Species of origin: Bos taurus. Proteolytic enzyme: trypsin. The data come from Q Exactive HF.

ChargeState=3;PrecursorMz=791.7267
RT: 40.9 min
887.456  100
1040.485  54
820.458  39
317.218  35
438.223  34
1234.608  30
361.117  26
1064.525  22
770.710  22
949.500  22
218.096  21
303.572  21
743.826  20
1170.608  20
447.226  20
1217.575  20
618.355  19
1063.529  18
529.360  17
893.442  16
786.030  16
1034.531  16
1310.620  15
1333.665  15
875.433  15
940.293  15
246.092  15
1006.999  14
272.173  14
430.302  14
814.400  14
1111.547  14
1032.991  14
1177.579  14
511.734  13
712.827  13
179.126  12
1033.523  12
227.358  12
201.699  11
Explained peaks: 317.218 (y3 +GLK), 430.302 (y4 +L), 529.360 (y5 +V), 820.458 (y8 +GSM[Oxidation]), 949.500 (y9 +E), 1063.529 (y10 +N), 1177.579 (y11 +N), 1234.608 (y12 +G), 1333.665 (y13 +V), 893.442 (b8), 447.226 (b8++), 1040.485 (b9 +M[Oxidation]), 1310.620 (b12 +VGN), 712.827 (b13++ +N), 1170.608 (y12-CH4SO), 1217.575 (y12-NH3), 875.433 (b8-H2O), 438.223 (b8-H2O++), 511.734 (b9-H2O++), 1064.525 (y10 M+1)
What it could be:
1. RLTGSYNTM[Oxidation]VGNNEGSM[Oxidation]VLGLK (confidence 0.90)
Chemical formula: C98H165N29O35S2
Bonds covered: 10 of 21
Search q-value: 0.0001
Protein match: Sorting and assembly machinery component 50 homolog (SAMM50, Q2HJ55)
Observed mass: 2372.158 Da